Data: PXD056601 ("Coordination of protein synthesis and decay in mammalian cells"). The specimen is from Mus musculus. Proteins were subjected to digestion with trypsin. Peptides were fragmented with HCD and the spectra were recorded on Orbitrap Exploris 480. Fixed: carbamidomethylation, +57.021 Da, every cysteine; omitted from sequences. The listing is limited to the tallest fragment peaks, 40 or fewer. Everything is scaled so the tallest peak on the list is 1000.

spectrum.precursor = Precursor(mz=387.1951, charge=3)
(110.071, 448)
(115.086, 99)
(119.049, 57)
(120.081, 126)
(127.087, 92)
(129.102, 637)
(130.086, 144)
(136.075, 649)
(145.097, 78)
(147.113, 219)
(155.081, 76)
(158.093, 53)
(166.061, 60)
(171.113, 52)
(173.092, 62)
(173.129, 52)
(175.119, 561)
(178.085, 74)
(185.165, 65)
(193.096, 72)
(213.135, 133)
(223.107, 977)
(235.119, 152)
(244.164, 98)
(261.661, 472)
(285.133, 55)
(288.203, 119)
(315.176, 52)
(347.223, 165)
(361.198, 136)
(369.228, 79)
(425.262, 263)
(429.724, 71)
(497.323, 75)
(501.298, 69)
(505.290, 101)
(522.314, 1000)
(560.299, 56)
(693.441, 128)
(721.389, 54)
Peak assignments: 147.113 y1; 721.389 y6; 361.198 y6 2+; 429.724 y7 2+; 173.092 b2; 129.102 y1-H2O; 130.086 y1-NH3; 155.081 b2-H2O; 145.097 a2; 110.071 imm H; 120.081 imm F
Likeliest peptide: TAEHFQEAVK
Confidence: 0.90
Not ruled out: none
PTMs: none
Formula: C51H78N14O17
Theoretical neutral mass: 1158.5669 Da
Mass error: -3.0 ppm
Intensity explained: 26%
Cleavages seen: 4 of 9
Source protein: 45 kDa calcium-binding protein (Sdf4, Q61112)
Position in protein: 130-139
Neutral mass: 1158.563 Da
Order not shown by the fragments: T1-A2, F5-V9